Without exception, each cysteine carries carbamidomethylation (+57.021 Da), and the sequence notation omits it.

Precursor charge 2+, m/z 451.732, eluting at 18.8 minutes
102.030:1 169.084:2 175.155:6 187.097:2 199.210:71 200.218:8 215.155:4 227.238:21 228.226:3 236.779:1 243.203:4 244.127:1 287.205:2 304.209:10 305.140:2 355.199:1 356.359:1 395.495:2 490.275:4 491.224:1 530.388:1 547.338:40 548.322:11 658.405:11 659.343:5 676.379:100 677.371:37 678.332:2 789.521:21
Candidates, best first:
- LLEGGEER (0.60)
Precursor neutral mass: 901.449 Da
Fragment matches: nothing assigned

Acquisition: Sample conditions: run type: standard. MS/MS fragmentation: HCD. No biological sample was used; the peptides were synthesised.